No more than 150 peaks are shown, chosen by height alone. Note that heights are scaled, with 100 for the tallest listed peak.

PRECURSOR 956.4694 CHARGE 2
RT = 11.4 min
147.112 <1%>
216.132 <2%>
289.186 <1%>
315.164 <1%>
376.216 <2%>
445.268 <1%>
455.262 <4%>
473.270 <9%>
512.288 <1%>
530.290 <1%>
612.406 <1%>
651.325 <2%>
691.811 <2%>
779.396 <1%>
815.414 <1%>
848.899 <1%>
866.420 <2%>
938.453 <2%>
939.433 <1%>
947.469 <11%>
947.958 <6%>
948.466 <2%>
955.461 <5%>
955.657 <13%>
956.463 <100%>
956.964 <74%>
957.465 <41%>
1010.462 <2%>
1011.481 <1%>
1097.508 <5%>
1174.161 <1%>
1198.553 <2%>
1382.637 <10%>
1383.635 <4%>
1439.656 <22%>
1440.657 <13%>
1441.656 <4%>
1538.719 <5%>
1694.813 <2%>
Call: SKGTVGPSTSGSSGASTSSAAK (0.99)
Mods: none | Elemental formula: C75H130N24O34 | Mass error: +3.2 ppm | Cleavages seen: 13 of 21 | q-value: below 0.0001 | Source protein: Uncharacterized protein (100677997, A0A7M7IVL4) | Residues: 698-719 | Residues whose order the peaks leave open: S1-K2, G3-T4, P7-S8, G11-S12, G14-A15, S16-S18
Fragment annotation:
| m/z | ion |
|---|---|
| 147.112 | y1 |
| 216.132 | b2 |
| 289.186 | y3 |
| 315.164 | internal GTVG |
| 376.216 | y4 |
| 455.262 | b5-H2O |
| 473.270 | b5 |
| 512.288 | b6-H2O |
| 530.290 | b6 |
| 651.325 | y7 |
| 691.811 | y16^2 |
| 779.396 | y9 |
| 815.414 | b9 |
| 848.899 | y20^2 |
| 866.420 | y10 |
| 947.469 | prec-H2O^2 |
| 947.958 | prec-NH3^2 |
| 948.466 | prec-NH3^2+i |
| 956.463 | prec^2 |
| 956.964 | prec^2+i |
| 957.465 | prec^2+2i |
| 1010.462 | y12 |
| 1097.508 | y13 |
| 1198.553 | y14 |
| 1382.637 | y16 |
| 1383.635 | y16+i |
| 1439.656 | y17 |
| 1440.657 | y17+i |
| 1441.656 | y17+2i |
| 1538.719 | y18 |

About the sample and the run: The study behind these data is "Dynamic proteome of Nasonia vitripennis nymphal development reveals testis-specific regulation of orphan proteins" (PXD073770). Biological source: Nasonia vitripennis. The digesting enzyme was trypsin. Source instrument: Q Exactive HF.